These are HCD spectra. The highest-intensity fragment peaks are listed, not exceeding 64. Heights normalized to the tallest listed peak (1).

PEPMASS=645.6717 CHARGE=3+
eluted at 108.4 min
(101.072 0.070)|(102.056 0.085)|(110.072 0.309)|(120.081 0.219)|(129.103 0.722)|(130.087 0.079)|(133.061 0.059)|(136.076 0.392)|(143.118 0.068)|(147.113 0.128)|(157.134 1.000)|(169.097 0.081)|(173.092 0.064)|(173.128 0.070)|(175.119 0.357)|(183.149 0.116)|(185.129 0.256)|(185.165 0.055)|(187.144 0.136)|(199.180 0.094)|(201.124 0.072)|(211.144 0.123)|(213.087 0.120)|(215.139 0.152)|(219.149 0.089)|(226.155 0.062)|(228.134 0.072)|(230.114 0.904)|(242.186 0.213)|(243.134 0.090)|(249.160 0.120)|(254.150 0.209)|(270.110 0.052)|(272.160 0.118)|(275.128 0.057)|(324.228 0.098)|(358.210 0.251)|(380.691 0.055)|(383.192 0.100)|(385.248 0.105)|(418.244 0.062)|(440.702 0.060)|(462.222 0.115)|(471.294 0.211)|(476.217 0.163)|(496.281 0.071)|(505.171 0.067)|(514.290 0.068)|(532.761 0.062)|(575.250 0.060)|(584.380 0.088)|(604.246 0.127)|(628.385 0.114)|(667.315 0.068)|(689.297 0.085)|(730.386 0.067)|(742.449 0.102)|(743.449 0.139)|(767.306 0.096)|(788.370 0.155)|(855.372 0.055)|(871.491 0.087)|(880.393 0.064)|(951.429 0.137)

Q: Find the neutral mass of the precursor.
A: The expression (m/z − 1.00728) × 3 evaluates to 1933.993 Da.

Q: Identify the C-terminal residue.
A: Asparagine, N.

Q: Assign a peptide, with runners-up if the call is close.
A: {"ALN(+0.98)DHHVYLEGTLLKPN": "secure, 99%"}

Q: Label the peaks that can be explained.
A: y_1 at 133.06, y_2 at 230.11, y_3 at 358.21, y_4 at 471.29, y_5 at 584.38, y_7 at 742.45, y_8 at 871.49, b_2 at 185.13, b_6 at 689.30, b_7 at 788.37, b_8 at 951.43, b_8^2 at 476.22, b_9^2 at 532.76, y_2-17 at 213.09, b_12-18^2 at 667.32, a_2 at 157.13, a_3 at 272.16, int TL-28 at 187.14, int TL at 215.14, int KP at 226.16, int LK at 242.19, int LE at 243.13, int HH at 275.13, int GTLL at 385.25, imm(E) at 102.06, imm(H) at 110.07, imm(Y) at 136.08

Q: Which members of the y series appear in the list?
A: y1, y2, y3, y4, y5, y7 and y8.